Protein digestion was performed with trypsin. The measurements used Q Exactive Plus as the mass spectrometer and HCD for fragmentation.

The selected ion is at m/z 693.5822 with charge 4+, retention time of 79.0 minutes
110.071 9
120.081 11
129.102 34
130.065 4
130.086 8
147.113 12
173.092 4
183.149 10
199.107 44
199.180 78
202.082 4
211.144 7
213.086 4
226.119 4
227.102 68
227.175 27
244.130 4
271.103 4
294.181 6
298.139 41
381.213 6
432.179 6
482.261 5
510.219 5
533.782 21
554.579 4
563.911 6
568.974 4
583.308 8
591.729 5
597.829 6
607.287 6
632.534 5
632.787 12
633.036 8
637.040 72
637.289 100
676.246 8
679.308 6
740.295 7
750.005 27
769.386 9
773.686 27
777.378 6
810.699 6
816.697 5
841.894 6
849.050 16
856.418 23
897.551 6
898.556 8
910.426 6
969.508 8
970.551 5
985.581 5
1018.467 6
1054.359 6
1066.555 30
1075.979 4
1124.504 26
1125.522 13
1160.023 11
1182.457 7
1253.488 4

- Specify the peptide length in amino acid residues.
  The peptide has 24 residues.

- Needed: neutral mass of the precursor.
  Subtract 1.00728 from the m/z and multiply the result by 4: 2770.300 Da.

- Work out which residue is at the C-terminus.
  Lysine, i.e. K.

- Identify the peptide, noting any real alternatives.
  LLPEAPDSEHEDEDKPLSWTTSFK - 99%

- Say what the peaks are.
  y1 at 147.11, y2 at 294.18, y3 at 381.21, y4 at 482.26, y5 at 583.31, y6 at 769.39, y7 at 856.42, y8 at 969.51, y9 at 1066.56, y9^2 at 533.78, y10^2 at 597.83, y13^2 at 777.38, y14^2 at 841.89, y15^2 at 910.43, y15^3 at 607.29, y17^2 at 1018.47, y17^3 at 679.31, y18^2 at 1075.98, y19^2 at 1124.50, y19^3 at 750.01, y20^2 at 1160.02, y20^3 at 773.69, y21^3 at 816.70, y22^3 at 849.05, y22^4 at 637.04, b2 at 227.18, y1-18 at 129.10, y1-17 at 130.09, a2 at 199.18, internal LP-28 at 183.15, internal PE-28 at 199.11, internal LP at 211.14, internal PD at 213.09, internal PE at 227.10, internal DK at 244.13, internal PEA at 298.14, internal PEAPD at 510.22, Imm-H at 110.07, Imm-F at 120.08, y22^4 13C at 637.29